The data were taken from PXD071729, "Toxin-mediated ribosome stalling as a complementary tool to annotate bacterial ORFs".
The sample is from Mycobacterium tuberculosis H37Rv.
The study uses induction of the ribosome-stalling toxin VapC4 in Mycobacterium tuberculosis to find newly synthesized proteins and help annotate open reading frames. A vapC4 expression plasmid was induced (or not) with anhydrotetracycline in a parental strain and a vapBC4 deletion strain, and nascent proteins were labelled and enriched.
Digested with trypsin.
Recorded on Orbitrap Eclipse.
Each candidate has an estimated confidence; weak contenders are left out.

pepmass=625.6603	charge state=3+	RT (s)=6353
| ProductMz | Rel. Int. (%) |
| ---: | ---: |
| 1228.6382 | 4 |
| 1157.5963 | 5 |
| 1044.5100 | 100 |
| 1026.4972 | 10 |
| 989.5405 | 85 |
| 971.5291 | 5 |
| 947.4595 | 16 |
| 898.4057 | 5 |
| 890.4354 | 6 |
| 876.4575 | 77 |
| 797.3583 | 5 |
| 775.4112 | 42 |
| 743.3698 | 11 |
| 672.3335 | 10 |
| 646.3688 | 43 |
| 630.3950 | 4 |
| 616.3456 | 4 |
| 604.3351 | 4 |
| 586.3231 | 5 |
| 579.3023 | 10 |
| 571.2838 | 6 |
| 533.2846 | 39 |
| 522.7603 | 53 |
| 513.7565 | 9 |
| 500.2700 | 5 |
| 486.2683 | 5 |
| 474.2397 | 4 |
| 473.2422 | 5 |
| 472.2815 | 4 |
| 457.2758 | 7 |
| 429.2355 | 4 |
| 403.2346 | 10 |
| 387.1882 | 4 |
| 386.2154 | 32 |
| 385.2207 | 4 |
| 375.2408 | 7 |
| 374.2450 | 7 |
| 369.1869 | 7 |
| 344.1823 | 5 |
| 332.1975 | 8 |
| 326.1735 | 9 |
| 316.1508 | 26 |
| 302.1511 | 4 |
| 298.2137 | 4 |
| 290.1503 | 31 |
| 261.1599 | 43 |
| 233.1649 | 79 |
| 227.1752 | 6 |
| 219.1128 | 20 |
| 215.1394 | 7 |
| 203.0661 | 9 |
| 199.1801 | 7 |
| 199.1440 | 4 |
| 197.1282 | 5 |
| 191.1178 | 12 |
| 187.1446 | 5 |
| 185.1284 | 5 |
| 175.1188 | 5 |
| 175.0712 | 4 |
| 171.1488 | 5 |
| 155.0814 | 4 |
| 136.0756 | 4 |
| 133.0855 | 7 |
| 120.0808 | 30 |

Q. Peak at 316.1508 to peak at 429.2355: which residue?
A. The gap amounts to 113.0847; the matching residue is leucine or isoleucine (L/I) at residue mass 113.0841.

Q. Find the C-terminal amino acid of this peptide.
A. K (lysine).

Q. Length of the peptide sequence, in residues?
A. Residue count: 18.

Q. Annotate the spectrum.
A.
- y3 +HTK, 385.2207
- y5 +GE, 571.2838
- y6 +T, 672.3335
- y7 +A, 743.3698
- y8 +F, 890.4354
- y9 +G, 947.4595
- y10 +P, 1044.5100
- y10^2, 522.7603
- y11 +L, 1157.5963
- y11^2, 579.3023
- y12 +A, 1228.6382
- b2 +SD, 203.0661
- b3 +I, 316.1508
- b4 +L, 429.2355
- b5 +A, 500.2700
- y10-H2O, 1026.4972
- y10-H2O^2, 513.7565
- a2, 175.0712
- internal AFA, 290.1503
- internal ILA, 298.2137
- internal PGF, 302.1511
- internal LAF, 332.1975
- internal LAFA, 403.2346
- immonium F, 120.0808

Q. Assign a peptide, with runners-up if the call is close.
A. SDILAFALPGFATGEHTK
Est. probability: 0.99
Competing matches: n/a
Another precursor seems to contribute: FILTEIFPGGR, charge 2, m/z 625.35; its peaks: y1 175.1188, b2 261.1599, b3 374.2450, y4 386.2154, y5 533.2846, b5 604.3351, y6 646.3688, y7 775.4112, y8 876.4575, y9 989.5405